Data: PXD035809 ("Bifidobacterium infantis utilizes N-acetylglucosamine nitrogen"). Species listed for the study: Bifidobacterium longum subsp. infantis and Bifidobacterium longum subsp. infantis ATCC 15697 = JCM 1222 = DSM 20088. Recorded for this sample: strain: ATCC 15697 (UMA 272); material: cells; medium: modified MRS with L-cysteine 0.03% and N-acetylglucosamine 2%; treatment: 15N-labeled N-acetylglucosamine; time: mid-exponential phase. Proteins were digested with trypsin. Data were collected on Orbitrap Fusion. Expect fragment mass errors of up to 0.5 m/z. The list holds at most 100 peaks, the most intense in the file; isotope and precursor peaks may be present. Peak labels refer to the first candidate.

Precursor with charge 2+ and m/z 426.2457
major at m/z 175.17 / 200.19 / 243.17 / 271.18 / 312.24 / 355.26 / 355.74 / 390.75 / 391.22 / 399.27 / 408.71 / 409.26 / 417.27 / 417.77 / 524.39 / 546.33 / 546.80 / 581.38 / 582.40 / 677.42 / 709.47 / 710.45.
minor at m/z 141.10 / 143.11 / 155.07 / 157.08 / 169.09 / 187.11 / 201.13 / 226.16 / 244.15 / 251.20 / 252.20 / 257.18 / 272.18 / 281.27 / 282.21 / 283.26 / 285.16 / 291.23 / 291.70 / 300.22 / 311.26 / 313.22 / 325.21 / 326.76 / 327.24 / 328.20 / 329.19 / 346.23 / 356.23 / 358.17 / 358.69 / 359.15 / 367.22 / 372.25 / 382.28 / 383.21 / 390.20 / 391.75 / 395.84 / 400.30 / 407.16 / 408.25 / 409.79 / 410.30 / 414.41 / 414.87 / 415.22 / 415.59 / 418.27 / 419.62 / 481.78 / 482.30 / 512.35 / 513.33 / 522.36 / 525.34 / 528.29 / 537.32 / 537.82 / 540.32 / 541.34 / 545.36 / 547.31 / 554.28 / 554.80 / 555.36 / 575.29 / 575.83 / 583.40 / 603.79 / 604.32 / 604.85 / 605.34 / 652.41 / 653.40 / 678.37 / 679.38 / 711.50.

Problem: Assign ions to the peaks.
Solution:
- 175.17: y1 +R
- 312.24: y2 +H
- 524.39: y4 +VI
- 581.38: y5 +G
- 652.41: y6 +A
- 326.76: y6^2
- 709.47: y7 +G
- 355.26: y7^2
- 390.75: y8^2 +A
- 143.11: b2 +AA
- 200.19: b3 +G
- 271.18: b4 +A
- 328.20: b5 +G
- 540.32: b7 +VI
- 677.42: b8 +H
- 408.25: y3-NH3
- 409.26: b6-H2O
- 522.36: b7-H2O
- 243.17: a4
- 399.27: a6
- 417.27: precursor-H2O^2
- 525.34: y4 M+1
- 541.34: b7 M+1
- 582.40: y5 M+1
- 710.45: y7 M+1

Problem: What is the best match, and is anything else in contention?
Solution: AAGAGVIHR 99%

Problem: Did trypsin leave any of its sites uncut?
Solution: No missed cleavages.

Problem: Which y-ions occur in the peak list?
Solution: y1, y2, y4, y5, y6, y7 and y8.